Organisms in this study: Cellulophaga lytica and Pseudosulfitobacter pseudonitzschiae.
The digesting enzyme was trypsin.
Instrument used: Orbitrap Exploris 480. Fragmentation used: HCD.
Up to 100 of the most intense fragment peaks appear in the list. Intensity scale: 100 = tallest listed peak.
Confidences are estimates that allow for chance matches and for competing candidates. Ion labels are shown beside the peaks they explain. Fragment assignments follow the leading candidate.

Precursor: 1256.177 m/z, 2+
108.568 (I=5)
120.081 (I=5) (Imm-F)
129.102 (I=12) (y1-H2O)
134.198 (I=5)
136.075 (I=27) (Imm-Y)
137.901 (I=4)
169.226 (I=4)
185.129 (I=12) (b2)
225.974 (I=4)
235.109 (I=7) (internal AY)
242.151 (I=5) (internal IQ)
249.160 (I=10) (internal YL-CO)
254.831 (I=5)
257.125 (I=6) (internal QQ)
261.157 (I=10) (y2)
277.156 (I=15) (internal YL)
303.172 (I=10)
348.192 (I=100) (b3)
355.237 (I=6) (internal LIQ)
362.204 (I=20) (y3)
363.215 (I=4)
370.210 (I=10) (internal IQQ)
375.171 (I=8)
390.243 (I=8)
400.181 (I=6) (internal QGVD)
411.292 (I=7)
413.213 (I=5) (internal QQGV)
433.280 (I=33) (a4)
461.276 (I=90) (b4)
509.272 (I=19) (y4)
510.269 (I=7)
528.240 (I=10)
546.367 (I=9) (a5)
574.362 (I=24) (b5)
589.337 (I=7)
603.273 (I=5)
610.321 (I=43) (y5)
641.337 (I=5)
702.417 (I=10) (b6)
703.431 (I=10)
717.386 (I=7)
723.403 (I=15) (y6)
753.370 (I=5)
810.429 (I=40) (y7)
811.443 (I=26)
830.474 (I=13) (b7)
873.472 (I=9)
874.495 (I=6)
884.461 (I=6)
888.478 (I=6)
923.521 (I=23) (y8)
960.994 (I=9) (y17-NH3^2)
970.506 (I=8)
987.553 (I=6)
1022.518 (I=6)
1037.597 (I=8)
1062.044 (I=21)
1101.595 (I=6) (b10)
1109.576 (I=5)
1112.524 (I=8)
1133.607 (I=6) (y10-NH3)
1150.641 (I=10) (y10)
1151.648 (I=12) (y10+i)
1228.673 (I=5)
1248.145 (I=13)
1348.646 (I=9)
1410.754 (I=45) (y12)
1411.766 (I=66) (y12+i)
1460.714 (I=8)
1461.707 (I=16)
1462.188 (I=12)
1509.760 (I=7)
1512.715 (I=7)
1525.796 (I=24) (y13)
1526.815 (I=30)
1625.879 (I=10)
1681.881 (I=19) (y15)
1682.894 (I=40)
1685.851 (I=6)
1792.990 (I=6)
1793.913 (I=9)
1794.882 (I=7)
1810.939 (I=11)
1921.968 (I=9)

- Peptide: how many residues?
  22 residues long.

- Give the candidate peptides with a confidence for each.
  IAYLIQQGVDPYNILSLTFTNK - confident, 99%

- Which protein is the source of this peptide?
  DNA 3'-5' helicase (Celly_2771, F0RB11, Cellulophaga lytica), residues 41 to 62.

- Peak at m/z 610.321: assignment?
  Peak at m/z 610.321, assigned y5: the last 5 residues (TFTNK), charge 1+.

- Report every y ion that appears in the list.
  y2, y3, y4, y5, y6, y7, y8, y10, y12, y13 and y15.

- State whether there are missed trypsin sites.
  Missed cleavages: none.